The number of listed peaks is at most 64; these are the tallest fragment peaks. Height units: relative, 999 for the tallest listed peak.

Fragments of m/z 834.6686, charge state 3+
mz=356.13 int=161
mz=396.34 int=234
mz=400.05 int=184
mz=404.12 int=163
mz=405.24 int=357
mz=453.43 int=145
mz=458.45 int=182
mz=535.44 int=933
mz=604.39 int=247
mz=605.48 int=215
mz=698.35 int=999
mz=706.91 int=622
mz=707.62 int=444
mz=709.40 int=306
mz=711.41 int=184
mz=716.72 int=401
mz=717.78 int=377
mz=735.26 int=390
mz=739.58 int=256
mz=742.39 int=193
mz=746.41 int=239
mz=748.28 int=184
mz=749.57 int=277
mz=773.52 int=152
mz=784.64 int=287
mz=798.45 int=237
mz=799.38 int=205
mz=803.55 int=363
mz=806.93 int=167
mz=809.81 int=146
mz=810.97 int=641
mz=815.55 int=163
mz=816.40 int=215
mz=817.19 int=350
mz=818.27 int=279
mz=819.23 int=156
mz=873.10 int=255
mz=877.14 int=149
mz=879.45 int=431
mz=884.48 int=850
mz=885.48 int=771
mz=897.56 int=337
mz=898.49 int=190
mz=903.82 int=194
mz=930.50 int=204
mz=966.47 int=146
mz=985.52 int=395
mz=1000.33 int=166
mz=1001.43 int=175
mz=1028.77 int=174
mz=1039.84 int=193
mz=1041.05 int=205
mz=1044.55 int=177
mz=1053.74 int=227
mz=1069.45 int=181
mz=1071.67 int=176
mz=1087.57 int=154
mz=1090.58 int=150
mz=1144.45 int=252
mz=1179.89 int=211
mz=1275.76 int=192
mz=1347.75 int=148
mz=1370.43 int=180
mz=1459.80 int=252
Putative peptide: TIDQFEYDGC(cam)DNC(cam)DAYLQM(ox)K
Confidence: 90%
Modified residues: carbamidomethylation on C10, carbamidomethylation on C13 and oxidation on M19
Elemental formula: C104H152N26O40S3
Monoisotopic mass: 2500.9821 Da
Error: +0.7 ppm
Intensity explained: 29%
Cleavages seen: 9 of 19
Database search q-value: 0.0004
Source protein: Transcription elongation factor SPT4 (SUPT4H1, P63272)
Protein positions: 24-43
Species: Homo sapiens
Observed mass: 2500.984 Da
Order taken from the database: T1-I2, D3-Q4, F5-Y7, D8-G9, C10-N12, D14-A15, Q18-K20
Fragment annotation:
mz,ion
535.44,y_4
698.35,y_5
884.48,y_7
1044.55,y_8
803.55,y_13(2+)
1144.45,y_18(2+)
458.45,b_4
897.56,b_7
1069.45,b_9
809.81,b_13(2+)
1041.05,b_17(2+)
879.45,b_7-18
898.49,b_7 isotope

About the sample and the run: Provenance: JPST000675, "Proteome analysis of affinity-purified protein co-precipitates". Origin (species): Homo sapiens. Sample details: strain: HEK293T; material: nucleosome/chromatin fraction; extract: affinity purification. Protease used: trypsin. The fragment scans are low resolution (about ±0.5 m/z).